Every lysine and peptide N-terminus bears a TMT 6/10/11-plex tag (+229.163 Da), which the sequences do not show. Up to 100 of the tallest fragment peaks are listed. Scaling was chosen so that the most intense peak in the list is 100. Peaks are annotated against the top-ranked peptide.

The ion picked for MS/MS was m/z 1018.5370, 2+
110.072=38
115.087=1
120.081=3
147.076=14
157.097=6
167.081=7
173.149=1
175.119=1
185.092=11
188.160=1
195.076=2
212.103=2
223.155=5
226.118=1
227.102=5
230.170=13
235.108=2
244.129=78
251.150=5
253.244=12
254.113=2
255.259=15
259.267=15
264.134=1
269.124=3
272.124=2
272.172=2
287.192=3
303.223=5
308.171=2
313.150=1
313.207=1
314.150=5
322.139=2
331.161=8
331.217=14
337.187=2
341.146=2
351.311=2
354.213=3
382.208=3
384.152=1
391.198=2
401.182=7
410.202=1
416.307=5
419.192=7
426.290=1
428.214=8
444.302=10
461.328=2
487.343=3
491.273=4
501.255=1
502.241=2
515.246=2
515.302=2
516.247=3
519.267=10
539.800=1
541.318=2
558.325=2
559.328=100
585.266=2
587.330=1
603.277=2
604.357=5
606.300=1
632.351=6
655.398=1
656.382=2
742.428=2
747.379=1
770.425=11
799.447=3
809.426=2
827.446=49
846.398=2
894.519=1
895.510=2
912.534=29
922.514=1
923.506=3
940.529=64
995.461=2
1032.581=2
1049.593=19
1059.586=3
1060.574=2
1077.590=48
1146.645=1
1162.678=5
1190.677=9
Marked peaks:
m/z 110.07: immonium H
m/z 120.08: immonium F
m/z 147.08: y1
m/z 157.10: int(PS-CO)
m/z 167.08: int(PS-H2O)
m/z 185.09: int(PS)
m/z 212.10: int(PN)
m/z 223.16: int(LH-CO)
m/z 226.12: y2-H2O
m/z 227.10: y2-NH3
m/z 230.17: tag ion
m/z 235.11: int(SF)
m/z 244.13: y2
m/z 251.15: int(LH)
m/z 254.11: int(SPS-H2O)
m/z 269.12: int(PNG)
m/z 272.12: int(SPS)
m/z 303.22: a1
m/z 308.17: int(GLH)
m/z 313.15: y3-H2O
m/z 322.14: int(SFS)
m/z 331.16: y3
m/z 331.22: b1
m/z 382.21: int(PNGL)
m/z 384.15: int(DPNG)
m/z 410.20: y4-H2O
m/z 416.31: a2
m/z 419.19: int(PSFS)
m/z 426.29: b2-H2O
m/z 428.21: y4
m/z 444.30: b2
m/z 515.25: y5
m/z 516.25: int(PSFSP)
m/z 519.27: int(PNGLH)
m/z 541.32: b3-H2O
m/z 559.33: b3
m/z 587.33: b9-NH3^2
m/z 603.28: int(PSFSPS)
m/z 632.35: int(PNGLHL)
m/z 656.38: b4
m/z 742.43: a5
m/z 770.43: b5
m/z 799.45: a6
m/z 827.45: b6
m/z 846.40: y8
m/z 912.53: a7
m/z 922.51: b7-H2O
m/z 923.51: b7-NH3
m/z 940.53: b7
m/z 1049.59: a8
m/z 1059.59: b8-H2O
m/z 1077.59: b8
m/z 1162.68: a9
m/z 1190.68: b9
Rank 1: TIDPNGLHLPSFSPSPQ, probability 99%
Modifications: only the fixed ones
Precursor error: +0.8 ppm
Share of listed intensity explained: 84%
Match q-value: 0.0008
Peptide ends: one end was not made by the enzyme

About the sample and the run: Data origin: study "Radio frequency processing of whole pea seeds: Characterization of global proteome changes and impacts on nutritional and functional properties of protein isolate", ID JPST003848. Organism of origin: Lathyrus oleraceus subsp. oleraceus. Sample conditions: material: seed protein isolate. The sample was digested using trypsin. The instrument used was Q Exactive.